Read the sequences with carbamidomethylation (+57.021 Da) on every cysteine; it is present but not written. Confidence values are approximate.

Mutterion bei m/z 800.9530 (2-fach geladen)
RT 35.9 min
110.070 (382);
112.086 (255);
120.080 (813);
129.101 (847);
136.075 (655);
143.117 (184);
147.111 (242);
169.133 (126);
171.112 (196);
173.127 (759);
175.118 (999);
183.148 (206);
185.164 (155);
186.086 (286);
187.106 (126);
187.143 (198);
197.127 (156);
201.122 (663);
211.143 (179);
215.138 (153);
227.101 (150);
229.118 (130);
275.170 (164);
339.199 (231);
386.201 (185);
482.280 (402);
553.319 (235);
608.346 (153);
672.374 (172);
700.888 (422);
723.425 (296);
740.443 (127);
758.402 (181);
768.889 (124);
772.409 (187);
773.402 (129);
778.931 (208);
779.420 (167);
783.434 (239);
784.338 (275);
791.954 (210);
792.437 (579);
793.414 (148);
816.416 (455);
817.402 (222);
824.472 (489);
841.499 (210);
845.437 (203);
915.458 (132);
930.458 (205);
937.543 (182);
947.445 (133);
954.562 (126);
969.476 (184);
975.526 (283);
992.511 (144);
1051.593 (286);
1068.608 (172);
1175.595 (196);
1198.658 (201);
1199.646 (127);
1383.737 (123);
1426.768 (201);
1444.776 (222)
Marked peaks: 175.12 y_1, 120.08 Imm-F, 173.13 a_2, 201.12 b_2, 792.44 prec-NH3^2+, 824.47 y_8-NH3, 700.89 y_13^2+, 482.28 y_4-NH3, 723.43 y_7-NH3, 186.09 int(GQ), 1051.59 y_10-NH3, 112.09 Imm-R-NH3, 553.32 y_5-NH3, 339.20 int(GIAP), 841.50 y_8, 1198.66 y_11-NH3, 1426.77 b_14, 187.14 int(LT-CO), 171.11 int(IG), 386.20 b_4, 143.12 int(IG-CO), 937.54 y_9-NH3, 672.37 y_12^2+, 1068.61 y_10, 197.13 int(LT-H2O), 215.14 int(LT), 608.35 y_11^2+, 740.44 y_7, 1199.65 b_12, 1383.74 y_13-NH3
Call: SIGQFNLTGIAPARR (prob. 0.99)
Molecular formula: C70H117N23O20 | Calculated mass: 1599.8845 Da | Bond coverage: 8 of 14 | Precursor neutral mass: 1599.891 Da | Order not shown by the fragments: S1-I2, N6-L7, G9-P12, A13-R14

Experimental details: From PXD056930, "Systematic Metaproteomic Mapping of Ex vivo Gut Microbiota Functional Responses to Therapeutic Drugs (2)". The sample: organism: human gut metagenome; material: feces (ex vivo cultured gut microbiota). Peptides were generated by digestion with trypsin. MS instrument: Orbitrap Exploris 480 | fragmentation: HCD.